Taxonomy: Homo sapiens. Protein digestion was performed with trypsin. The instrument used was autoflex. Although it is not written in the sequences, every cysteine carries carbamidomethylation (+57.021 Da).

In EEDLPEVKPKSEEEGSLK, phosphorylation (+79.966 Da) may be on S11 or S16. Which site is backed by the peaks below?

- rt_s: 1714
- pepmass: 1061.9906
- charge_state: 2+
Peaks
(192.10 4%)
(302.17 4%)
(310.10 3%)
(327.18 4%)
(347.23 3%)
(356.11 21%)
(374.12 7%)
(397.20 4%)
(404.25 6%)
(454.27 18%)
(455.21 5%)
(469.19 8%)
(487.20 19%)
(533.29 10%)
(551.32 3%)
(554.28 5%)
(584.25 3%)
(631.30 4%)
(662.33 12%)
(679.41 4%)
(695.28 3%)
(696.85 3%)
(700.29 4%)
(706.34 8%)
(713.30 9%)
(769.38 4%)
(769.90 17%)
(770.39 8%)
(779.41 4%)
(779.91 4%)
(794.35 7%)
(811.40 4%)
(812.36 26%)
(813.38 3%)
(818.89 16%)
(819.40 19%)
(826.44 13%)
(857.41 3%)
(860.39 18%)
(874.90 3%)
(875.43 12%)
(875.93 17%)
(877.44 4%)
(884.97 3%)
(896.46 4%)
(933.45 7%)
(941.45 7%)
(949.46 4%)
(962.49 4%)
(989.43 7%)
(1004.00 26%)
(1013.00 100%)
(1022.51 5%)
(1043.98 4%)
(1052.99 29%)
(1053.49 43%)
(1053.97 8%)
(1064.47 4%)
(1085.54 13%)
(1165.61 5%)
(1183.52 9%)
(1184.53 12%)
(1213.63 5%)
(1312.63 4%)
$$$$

It sits on S11: EEDLPEVKPKS[Phospho]EEEGSLK. What is seen for y4 at 404.25, y5 at 533.29 and y6 at 662.33 fits S11 and does not fit S16.

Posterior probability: 0.99
Assigned peaks:
347.23 y3
356.11 b3-H2O
374.12 b3
404.25 y4
454.27 internal PEVK
455.21 internal EDLP
469.19 b4-H2O
487.20 b4
533.29 y5
551.32 internal PEVKP
584.25 b5
662.33 y6
679.41 internal PEVKPK
695.28 b6-H2O
696.85 y12-H2O++
713.30 b6
769.90 y14-H3PO4++
794.35 b7-H2O
812.36 b7
818.89 y14++
819.40 y14++ 13C
826.44 y15-H3PO4++
860.39 y8-H3PO4
875.43 y15++
875.93 y15++ 13C
1013.00 p-H3PO4++
1052.99 p-H2O++
1053.49 p-NH3++
1085.54 y10-H3PO4
1165.61 b10
1183.52 y10
1184.53 y10 13C
1213.63 y11-H3PO4